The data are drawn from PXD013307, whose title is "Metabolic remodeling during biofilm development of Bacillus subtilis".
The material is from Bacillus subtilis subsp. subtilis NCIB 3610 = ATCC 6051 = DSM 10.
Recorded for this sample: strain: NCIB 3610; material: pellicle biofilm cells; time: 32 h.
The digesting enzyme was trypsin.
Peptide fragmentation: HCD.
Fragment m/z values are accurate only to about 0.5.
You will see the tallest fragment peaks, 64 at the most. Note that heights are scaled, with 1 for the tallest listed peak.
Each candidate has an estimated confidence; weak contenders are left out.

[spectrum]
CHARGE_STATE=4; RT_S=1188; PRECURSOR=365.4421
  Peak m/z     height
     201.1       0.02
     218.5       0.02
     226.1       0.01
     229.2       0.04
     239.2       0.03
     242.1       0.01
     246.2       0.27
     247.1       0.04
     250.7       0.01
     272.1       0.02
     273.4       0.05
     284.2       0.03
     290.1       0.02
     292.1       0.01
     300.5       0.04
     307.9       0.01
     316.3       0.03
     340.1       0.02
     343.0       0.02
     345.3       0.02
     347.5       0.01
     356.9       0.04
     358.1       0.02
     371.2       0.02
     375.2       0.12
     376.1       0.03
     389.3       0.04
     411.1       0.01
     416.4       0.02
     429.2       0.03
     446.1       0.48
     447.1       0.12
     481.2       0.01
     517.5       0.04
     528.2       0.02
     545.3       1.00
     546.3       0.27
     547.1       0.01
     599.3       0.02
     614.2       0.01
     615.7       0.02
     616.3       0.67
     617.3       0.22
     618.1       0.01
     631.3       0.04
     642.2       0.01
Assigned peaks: 631.3 y5+ | 389.3 y3+ | 517.5 y4+ | 316.3 y5++ | 290.1 y2+
Peptide: AGHTNFTVNKVDR
Match confidence: 0.90
Also possible: none
Mods: none
Explained intensity: 4%
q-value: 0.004
Taxon: Bacillus subtilis
Neutral mass: 1457.739 Da
Order taken from the database: A1-V8, D12-R13